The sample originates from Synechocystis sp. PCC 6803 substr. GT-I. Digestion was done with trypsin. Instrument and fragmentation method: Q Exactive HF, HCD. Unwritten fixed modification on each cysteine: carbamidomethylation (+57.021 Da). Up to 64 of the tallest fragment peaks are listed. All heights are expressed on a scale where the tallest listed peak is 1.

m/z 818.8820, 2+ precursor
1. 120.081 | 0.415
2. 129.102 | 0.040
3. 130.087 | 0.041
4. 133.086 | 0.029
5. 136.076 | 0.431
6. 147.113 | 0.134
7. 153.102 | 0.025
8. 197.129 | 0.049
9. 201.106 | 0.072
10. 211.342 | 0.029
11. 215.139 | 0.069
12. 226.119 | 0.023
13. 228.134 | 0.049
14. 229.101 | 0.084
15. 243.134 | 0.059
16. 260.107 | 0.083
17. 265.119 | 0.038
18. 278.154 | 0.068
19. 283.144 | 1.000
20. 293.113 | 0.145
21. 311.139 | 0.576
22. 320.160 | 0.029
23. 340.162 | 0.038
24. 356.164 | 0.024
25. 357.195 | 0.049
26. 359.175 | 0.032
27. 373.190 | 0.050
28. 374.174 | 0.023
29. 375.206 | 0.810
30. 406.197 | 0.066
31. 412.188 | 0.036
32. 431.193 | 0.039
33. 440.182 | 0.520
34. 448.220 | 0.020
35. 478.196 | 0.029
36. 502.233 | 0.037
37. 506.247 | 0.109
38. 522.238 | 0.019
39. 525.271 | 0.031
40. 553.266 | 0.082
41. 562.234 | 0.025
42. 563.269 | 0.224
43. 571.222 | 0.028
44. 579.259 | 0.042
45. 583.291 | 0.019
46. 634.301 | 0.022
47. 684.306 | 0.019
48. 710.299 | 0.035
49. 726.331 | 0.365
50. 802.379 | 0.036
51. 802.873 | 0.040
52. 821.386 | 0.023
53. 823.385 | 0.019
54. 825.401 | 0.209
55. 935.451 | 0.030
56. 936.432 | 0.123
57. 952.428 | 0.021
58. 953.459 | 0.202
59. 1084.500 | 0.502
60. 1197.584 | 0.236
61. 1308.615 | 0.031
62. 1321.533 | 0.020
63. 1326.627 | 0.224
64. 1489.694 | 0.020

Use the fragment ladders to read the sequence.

From precursor m/z 818.8820 and charge 2+, the neutral mass comes to 1635.749 Da.

Reading the y ions from the C-terminus, with water plus a proton (19.018) as the start:
y1 147.113: +128.095 = K
y2 278.154: +131.041 = M
y3 375.206: +97.052 = P
y4 506.247: +131.041 = M
y5 563.269: +57.022 = G
y6 726.331: +163.062 = Y
y7 825.401: +99.070 = V
y8 953.459: +128.058 = Q
y9 1084.500: +131.041 = M
y10 1197.584: +113.084 = L/I
y11 1326.627: +129.043 = E
y12 1489.694: +163.067 = Y
Beyond the last y ion, up to the whole peptide (MH+): 147.06 = F

b-ion ladder, read starting at the N-terminus, from a single proton (1.007):
b2 311.139: +310.132 = maybe F + Y; order not shown
b3 440.182: +129.043 = E
b4 553.266: +113.084 = L/I
b5 684.306: +131.040 = M

The matched sequence, FYEIMQVYGMPMK, has a theoretical mass of 1635.750 Da. The steps do not tell L from I, so the letters chosen there are not shown by the ladders.

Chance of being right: 99%
Ion assignments: imm F 120.081, y1-H2O+ 129.102, y1-NH3+ 130.087, imm Y 136.076, y1+ 147.113, int MP-CO 201.106, int EI-CO 215.139, int QV 228.134, int MP 229.101, int EI 243.134, int MQ 260.107, int YE-CO 265.119, y2+ 278.154, a2+ 283.144, int YE 293.113, b2+ 311.139, int VYG 320.160, int EIM-H2O 356.164, y3-H2O+ 357.195, int MQV 359.175, int IMQ 373.190, int EIM 374.174, y3+ 375.206, int YEI 406.197, a3+ 412.188, b3+ 440.182, int QVYG 448.220, int EIMQ 502.233, y4+ 506.247, int MQVY 522.238, a4+ 525.271, b4+ 553.266, y5+ 563.269, b5+ 684.306, y6+ 726.331, y7+ 825.401, y8-NH3+ 936.432, y8+ 953.459, y9+ 1084.500, y10+ 1197.584, y11-H2O+ 1308.615, y11+ 1326.627, y12+ 1489.694